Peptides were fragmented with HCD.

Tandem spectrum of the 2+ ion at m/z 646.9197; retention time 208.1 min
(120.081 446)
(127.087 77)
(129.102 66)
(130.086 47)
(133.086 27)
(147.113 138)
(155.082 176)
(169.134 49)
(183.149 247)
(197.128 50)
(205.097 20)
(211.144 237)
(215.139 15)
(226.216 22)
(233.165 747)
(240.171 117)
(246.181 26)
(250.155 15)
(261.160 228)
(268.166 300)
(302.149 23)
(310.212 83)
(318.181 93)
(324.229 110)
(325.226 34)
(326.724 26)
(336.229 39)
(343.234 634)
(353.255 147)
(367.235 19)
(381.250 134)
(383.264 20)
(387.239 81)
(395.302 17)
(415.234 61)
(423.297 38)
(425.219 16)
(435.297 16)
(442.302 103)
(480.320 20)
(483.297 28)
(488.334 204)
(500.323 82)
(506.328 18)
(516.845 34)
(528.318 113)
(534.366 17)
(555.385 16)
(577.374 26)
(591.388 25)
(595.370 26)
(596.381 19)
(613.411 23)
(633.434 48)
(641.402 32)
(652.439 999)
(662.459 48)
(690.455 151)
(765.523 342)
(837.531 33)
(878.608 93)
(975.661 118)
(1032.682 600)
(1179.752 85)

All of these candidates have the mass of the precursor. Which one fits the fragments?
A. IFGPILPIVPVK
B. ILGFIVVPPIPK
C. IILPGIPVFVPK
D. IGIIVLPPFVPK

A, namely IFGPILPIVPVK. For the b and y ions, the match counts are 20 for A, 2 for B, 3 for C and 3 for D.

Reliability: almost certain
Peak annotations: 147.11 is y1+; 246.18 is y2+; 343.23 is y3+; 442.30 is y4+; 555.39 is y5+; 652.44 is y6+; 326.72 is y6++; 765.52 is y7+; 383.26 is y7++; 878.61 is y8+; 975.66 is y9+; 488.33 is y9++; 1032.68 is y10+; 516.85 is y10++; 1179.75 is y11+; 261.16 is b2+; 318.18 is b3+; 415.23 is b4+; 528.32 is b5+; 641.40 is b6+; 129.10 is y1-H2O+; 130.09 is y1-NH3+; 325.23 is y3-H2O+; 233.17 is a2+; 387.24 is a4+; 500.32 is a5+; 613.41 is a6+; 127.09 is GP-CO internal; 155.08 is GP internal; 169.13 is VP-CO internal; 183.15 is PI-CO internal; 197.13 is VP internal; 205.10 is FG internal; 211.14 is PI internal; 268.17 is GPI internal; 302.15 is FGP internal; 310.21 is PIV internal; 324.23 is PIL internal; 381.25 is GPIL internal; 423.30 is LPIV internal; 534.37 is PILPI internal; 633.43 is PILPIV internal; 120.08 is imm(F)